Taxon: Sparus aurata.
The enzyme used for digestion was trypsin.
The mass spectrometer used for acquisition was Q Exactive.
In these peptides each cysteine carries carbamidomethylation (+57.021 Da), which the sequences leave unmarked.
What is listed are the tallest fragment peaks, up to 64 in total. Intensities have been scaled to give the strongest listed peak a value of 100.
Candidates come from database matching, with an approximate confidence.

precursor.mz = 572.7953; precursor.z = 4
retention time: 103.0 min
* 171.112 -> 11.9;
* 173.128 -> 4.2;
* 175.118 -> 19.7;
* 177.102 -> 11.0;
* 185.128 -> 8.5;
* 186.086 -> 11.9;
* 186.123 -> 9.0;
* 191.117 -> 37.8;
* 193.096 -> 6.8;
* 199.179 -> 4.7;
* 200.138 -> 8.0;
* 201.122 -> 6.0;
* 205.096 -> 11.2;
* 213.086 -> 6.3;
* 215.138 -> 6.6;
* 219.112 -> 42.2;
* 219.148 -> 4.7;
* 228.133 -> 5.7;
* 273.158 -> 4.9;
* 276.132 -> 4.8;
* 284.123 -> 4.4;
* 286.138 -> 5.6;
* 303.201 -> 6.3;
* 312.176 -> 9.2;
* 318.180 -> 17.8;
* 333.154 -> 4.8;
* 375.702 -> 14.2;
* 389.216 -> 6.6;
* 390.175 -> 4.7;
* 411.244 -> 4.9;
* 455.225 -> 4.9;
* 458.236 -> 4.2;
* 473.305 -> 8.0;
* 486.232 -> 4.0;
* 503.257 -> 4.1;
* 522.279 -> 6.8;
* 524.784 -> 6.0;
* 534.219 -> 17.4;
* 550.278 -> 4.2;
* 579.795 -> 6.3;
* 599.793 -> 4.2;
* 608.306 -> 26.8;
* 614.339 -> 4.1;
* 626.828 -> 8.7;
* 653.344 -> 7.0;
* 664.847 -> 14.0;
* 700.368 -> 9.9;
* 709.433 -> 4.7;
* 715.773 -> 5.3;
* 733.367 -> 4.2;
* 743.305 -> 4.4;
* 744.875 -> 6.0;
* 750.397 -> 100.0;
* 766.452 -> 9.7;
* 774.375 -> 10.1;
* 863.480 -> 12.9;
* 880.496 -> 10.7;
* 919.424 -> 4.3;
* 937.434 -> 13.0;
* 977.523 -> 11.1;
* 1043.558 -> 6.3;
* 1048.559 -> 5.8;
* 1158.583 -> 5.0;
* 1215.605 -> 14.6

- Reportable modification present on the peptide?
  No, none to report.

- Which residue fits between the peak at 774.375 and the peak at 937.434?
  The residue mass of tyrosine (Y) is 163.063, which matches the gap of 163.059.

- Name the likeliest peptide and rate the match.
    GKFPDATGYVGFANLPNQVHR 99%

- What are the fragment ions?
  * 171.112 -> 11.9 [none];
* 173.128 -> 4.2 [none];
* 175.118 -> 19.7 [y1];
* 177.102 -> 11.0 [none];
* 185.128 -> 8.5 [none];
* 186.086 -> 11.9 [none];
* 186.123 -> 9.0 [b2];
* 191.117 -> 37.8 [none];
* 193.096 -> 6.8 [none];
* 199.179 -> 4.7 [none];
* 200.138 -> 8.0 [none];
* 201.122 -> 6.0 [none];
* 205.096 -> 11.2 [none];
* 213.086 -> 6.3 [none];
* 215.138 -> 6.6 [none];
* 219.112 -> 42.2 [none];
* 219.148 -> 4.7 [none];
* 228.133 -> 5.7 [none];
* 273.158 -> 4.9 [none];
* 276.132 -> 4.8 [int(GFA)];
* 284.123 -> 4.4 [int(PDA)];
* 286.138 -> 5.6 [none];
* 303.201 -> 6.3 [none];
* 312.176 -> 9.2 [y2];
* 318.180 -> 17.8 [none];
* 333.154 -> 4.8 [int(FAN)];
* 375.702 -> 14.2 [y6++];
* 389.216 -> 6.6 [none];
* 390.175 -> 4.7 [int(GFAN)];
* 411.244 -> 4.9 [y3];
* 455.225 -> 4.9 [none];
* 458.236 -> 4.2 [none];
* 473.305 -> 8.0 [none];
* 486.232 -> 4.0 [none];
* 503.257 -> 4.1 [none];
* 522.279 -> 6.8 [y4-NH3];
* 524.784 -> 6.0 [y9++];
* 534.219 -> 17.4 [none];
* 550.278 -> 4.2 [none];
* 579.795 -> 6.3 [none];
* 599.793 -> 4.2 [none];
* 608.306 -> 26.8 [none];
* 614.339 -> 4.1 [none];
* 626.828 -> 8.7 [y11++];
* 653.344 -> 7.0 [y5];
* 664.847 -> 14.0 [none];
* 700.368 -> 9.9 [none];
* 709.433 -> 4.7 [none];
* 715.773 -> 5.3 [none];
* 733.367 -> 4.2 [y6-NH3];
* 743.305 -> 4.4 [none];
* 744.875 -> 6.0 [none];
* 750.397 -> 100.0 [y6];
* 766.452 -> 9.7 [none];
* 774.375 -> 10.1 [b8];
* 863.480 -> 12.9 [y7];
* 880.496 -> 10.7 [none];
* 919.424 -> 4.3 [b9-H2O];
* 937.434 -> 13.0 [b9];
* 977.523 -> 11.1 [y8];
* 1043.558 -> 6.3 [none];
* 1048.559 -> 5.8 [y9];
* 1158.583 -> 5.0 [none];
* 1215.605 -> 14.6 [none]

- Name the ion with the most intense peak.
  Ion: y6. m/z: 750.397. Corresponds to the last 6 residues (PNQVHR), charge 1+.

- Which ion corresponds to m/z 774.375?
  m/z 774.375 represents b8, namely the first 8 residues (GKFPDATG), charge 1+.

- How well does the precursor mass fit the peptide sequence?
  Taking 572.7947 as the calculated m/z, the error equals +1.0 ppm.